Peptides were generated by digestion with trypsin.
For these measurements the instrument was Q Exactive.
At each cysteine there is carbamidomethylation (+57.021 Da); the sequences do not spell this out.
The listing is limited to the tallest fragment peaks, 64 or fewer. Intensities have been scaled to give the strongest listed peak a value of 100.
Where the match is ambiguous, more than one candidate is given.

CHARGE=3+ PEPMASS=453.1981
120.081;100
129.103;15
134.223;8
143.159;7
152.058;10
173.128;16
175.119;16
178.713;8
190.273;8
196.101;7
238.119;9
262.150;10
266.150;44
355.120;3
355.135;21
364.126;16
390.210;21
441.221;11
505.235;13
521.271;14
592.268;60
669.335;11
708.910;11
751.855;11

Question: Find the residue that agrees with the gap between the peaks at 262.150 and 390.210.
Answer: gap=128.060; residue=glutamine (Q); residue mass=128.059

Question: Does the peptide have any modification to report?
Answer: Yes, specifically phosphorylation on S1.

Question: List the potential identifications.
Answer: S(ph)PVPSAFSDQSR (confidence 99%)

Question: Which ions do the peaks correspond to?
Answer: F immonium 120.081; y1 175.119; y2 262.150; b3-H3PO4 266.150; b3 364.126; y3 390.210; y4 505.235; b6-H3PO4 521.271; y5 592.268

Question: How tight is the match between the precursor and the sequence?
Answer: Expected m/z 453.1976; deviation +1.0 ppm.

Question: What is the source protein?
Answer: Serine/arginine repetitive matrix protein 2 (SRRM2, Q9UQ35), residues 2449 to 2460.